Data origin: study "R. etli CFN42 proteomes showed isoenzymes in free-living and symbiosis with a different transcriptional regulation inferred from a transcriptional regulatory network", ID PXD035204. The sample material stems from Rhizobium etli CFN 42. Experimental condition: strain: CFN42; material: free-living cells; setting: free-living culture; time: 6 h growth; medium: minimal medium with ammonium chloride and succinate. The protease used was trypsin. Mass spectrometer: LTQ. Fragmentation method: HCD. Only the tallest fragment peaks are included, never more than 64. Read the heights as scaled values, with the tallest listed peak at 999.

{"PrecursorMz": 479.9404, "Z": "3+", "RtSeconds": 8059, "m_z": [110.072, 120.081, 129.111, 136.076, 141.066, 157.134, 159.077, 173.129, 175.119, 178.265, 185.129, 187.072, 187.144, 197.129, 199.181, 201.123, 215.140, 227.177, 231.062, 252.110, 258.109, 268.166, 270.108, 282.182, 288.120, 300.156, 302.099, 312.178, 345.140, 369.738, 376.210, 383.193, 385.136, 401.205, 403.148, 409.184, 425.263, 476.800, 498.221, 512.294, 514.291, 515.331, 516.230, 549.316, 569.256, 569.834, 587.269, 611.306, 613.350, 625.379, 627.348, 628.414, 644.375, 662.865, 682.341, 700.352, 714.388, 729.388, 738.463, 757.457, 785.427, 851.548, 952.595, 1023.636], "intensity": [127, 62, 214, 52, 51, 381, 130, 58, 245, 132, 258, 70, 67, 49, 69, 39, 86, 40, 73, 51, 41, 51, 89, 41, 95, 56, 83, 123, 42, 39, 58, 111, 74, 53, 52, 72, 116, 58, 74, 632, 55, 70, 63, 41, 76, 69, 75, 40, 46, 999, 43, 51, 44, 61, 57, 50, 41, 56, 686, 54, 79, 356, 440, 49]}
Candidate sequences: {"IADN[Deamidated]ATLILSLHR": 0.98}
Formula: C63H108N18O20
Calculated mass: 1436.7987 Da
Precursor error: +0.4 ppm
Intensity explained: 77%
Species: Rhizobium etli
Fragment annotation:
625.379 → y5+
738.463 → y6+
512.294 → y4+
952.595 → y8+
157.134 → a2+
851.548 → y7+
185.129 → b2+
175.119 → y1+
159.077 → AD-CO internal
110.072 → H immonium
312.178 → y2+
425.263 → y3+
288.120 → N[Deamidated]AT internal
270.108 → N[Deamidated]AT-H2O internal
215.140 → TL internal
302.099 → ADN[Deamidated] internal
569.256 → b6-H2O+
587.269 → b6+
231.062 → DN[Deamidated] internal
187.072 → AD internal
199.181 → LI-CO internal
569.834 → y10++
187.144 → TL-CO internal
662.865 → y12++
476.800 → y8++
173.129 → LS-CO internal
682.341 → b7-H2O+
300.156 → b3+
401.205 → N[Deamidated]ATL internal
403.148 → DN[Deamidated]AT internal
700.352 → b7+
1023.636 → y9+
197.129 → TL-H2O internal
627.348 → y11++
227.177 → LI internal
369.738 → y6++
201.123 → LS internal